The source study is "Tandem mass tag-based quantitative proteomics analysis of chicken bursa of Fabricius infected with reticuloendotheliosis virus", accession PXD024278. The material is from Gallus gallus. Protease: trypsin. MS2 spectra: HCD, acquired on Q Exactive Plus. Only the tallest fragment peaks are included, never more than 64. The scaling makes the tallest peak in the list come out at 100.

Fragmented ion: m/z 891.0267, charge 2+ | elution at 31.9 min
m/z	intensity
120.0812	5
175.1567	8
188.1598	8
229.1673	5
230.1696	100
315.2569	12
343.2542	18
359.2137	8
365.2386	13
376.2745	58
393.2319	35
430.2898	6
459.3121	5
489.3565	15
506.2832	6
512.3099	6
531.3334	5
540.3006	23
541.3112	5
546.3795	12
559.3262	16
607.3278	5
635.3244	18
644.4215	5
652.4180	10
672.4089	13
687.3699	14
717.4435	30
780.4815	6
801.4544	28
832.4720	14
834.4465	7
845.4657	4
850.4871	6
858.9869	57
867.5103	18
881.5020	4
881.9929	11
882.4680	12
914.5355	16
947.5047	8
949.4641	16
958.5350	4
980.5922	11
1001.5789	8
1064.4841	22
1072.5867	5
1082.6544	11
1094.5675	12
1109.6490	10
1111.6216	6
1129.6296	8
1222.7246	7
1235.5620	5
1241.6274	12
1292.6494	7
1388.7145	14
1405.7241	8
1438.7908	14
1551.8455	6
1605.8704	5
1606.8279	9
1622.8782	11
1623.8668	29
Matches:
1) (+229.16)-LSELEISQYLK(+229.16), near certain
PTMs: a TMT 6/10/11-plex tag on the N-terminus and a TMT 6/10/11-plex tag on K11
Elemental formula: C76[13C]8H139N15[15N]2O24
Monoisotopic mass: 1780.0388 Da
Precursor mass error: +0.0 ppm
Intensity explained: 44%
Protein: peptidylprolyl isomerase (FKBP7, A0A8V1A0X8)
Taxon: Gallus gallus
Neutral mass: 1780.039 Da
Interpreted peaks: [(230.17, "whole tag"), (315.26, "a1"), (343.25, "b1"), (376.27, "y1"), (430.29, "b2"), (489.36, "y2"), (531.33, "a3"), (541.31, "b3-H2O"), (559.33, "b3"), (652.42, "y3"), (672.41, "b4"), (780.48, "y4"), (801.45, "b5"), (850.49, "y5-NH3"), (867.51, "y5"), (914.54, "b6"), (980.59, "y6"), (1001.58, "b7"), (1109.65, "y7"), (1111.62, "b8-H2O"), (1129.63, "b8"), (1222.72, "y8"), (1438.79, "y10")]